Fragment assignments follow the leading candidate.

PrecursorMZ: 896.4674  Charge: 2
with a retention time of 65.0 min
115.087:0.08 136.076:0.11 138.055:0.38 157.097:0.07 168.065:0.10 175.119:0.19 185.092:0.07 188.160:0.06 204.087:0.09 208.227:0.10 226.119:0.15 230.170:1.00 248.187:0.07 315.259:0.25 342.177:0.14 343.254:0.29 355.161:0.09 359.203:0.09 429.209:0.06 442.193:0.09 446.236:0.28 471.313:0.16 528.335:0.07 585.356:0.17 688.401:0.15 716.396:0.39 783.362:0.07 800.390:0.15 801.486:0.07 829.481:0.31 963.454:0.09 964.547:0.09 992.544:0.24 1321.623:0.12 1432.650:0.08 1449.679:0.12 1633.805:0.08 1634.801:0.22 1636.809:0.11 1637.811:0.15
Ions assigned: 136.076 -> imm Y | 157.097 -> int. SP-CO | 175.119 -> y1 | 185.092 -> int. SP | 226.119 -> int. PQ | 230.170 -> intact tag | 315.259 -> a1 | 342.177 -> y3-NH3 | 343.254 -> b1 | 355.161 -> int. PQE | 359.203 -> y3 | 429.209 -> y4-NH3 | 442.193 -> int. PQES | 446.236 -> y4 | 471.313 -> b2 | 528.335 -> b3 | 585.356 -> b4 | 688.401 -> a5 | 716.396 -> b5 | 783.362 -> y7-NH3 | 800.390 -> y7 | 801.486 -> a6 | 829.481 -> b6 | 963.454 -> y8 | 964.547 -> a7 | 992.544 -> b7 | 1321.623 -> y12 | 1432.650 -> y13-NH3 | 1449.679 -> y13
Peptide: (tmt)-LQGGMLYPQESPSR (0.99)
Calculated mass: 1790.9188 Da
Bonds covered: 10 of 13
Protein's organism: Homo sapiens
Measured neutral mass: 1790.920 Da
Specificity: one end was not made by the enzyme

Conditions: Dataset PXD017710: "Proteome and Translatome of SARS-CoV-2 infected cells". Derived from Homo sapiens. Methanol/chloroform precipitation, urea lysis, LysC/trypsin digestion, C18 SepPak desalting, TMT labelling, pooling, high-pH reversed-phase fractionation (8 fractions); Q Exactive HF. Experimental condition: run type: fraction series; material: cells; fraction: 5. The protein sample was treated with trypsin for digestion. Instrument = Q Exactive HF; fragmentation = HCD.